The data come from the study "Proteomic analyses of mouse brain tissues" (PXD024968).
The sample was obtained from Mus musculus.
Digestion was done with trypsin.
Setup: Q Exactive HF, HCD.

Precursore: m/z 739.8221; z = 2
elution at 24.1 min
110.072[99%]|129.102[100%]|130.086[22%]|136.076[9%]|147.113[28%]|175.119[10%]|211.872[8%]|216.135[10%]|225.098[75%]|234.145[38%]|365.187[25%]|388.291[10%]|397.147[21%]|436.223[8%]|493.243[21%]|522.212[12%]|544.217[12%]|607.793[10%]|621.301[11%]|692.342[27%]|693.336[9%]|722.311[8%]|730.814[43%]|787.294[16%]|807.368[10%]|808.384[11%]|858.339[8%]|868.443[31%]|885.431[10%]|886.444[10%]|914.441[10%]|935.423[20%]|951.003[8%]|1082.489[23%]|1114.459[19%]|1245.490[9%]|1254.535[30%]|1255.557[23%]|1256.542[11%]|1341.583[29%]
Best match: HSGDFGADAQGAMSK, firm, 99%
Modified residues: none
Chemical formula: C60H91N19O23S
Monoisotopic mass: 1477.6256 Da
Precursor error: +2.7 ppm
Bond coverage: 12 of 14
Protein: Myoglobin (Mb, P04247)
Location: 120-134
Protein's organism: Mus musculus
Measured neutral mass: 1477.630 Da
Ion assignments: y1 (147.11), y2 (234.15), y3 (365.19), y4 (436.22), y5 (493.24), y6 (621.30), y7 (692.34), y8 (807.37), y10 (935.42), y11 (1082.49), y13 (1254.54), y14 (1341.58), b2 (225.10), b4 (397.15), b5 (544.22), b8 (787.29), b9 (858.34), b11 2+ (522.21), b12 (1114.46), b13 (1245.49), y1-H2O (129.10), y1-NH3 (130.09), y2-H2O (216.14), parent-H2O 2+ (730.81), imm(H) (110.07)